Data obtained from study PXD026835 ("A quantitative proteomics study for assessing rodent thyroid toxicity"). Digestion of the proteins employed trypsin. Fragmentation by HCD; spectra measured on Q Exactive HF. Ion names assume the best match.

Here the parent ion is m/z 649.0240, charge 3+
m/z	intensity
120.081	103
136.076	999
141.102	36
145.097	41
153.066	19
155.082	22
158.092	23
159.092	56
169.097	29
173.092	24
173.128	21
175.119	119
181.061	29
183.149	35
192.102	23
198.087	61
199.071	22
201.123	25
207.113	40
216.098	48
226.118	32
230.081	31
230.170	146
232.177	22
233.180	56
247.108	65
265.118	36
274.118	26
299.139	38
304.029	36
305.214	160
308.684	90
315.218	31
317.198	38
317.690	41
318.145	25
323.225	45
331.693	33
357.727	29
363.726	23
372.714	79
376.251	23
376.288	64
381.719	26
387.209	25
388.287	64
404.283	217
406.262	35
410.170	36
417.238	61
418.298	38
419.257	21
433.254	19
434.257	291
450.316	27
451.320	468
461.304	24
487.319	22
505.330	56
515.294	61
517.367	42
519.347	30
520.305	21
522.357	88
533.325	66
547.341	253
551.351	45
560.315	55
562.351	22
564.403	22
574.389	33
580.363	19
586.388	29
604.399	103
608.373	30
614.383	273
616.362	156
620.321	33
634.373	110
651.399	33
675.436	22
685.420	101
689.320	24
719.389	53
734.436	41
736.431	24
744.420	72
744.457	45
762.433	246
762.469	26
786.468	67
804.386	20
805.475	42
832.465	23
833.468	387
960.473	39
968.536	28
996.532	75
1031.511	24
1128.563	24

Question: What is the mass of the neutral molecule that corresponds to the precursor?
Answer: Neutral mass = 3 × (m/z − 1.00728) = 1944.050 Da.

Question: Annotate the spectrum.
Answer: immonium Y = 136.076, TA-CO internal = 145.097, TA-H2O internal = 155.082, TA internal = 173.092, IS-CO internal = 173.128, SQ-H2O internal = 198.087, IS internal = 201.123, SQ internal = 216.098, YT-H2O internal = 247.108, YT internal = 265.118, tag ion = 305.214, a1 = 406.262, b1 = 434.257, y1 = 451.320, a2 = 519.347, b2 = 547.341, y2 = 614.383, b3-H2O = 616.362, b3 = 634.373, y3 = 685.420, a4 = 734.436, b4-H2O = 744.420, b4 = 762.433, y4 = 786.468, a5 = 805.475, b5 = 833.468, a6 = 968.536, b6 = 996.532

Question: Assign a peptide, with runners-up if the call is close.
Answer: [+304.2071]-EISQAYYTAYK[+304.2071] - almost certain, 99%

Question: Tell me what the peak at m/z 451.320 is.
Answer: The peak at m/z 451.320 is the ion y1, which here means the last residue (K), charge 1+.

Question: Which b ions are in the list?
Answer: b1, b2, b3, b4, b5 and b6.

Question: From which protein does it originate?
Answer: Annexin A3 (Anxa3, P14669), residues 128 to 138.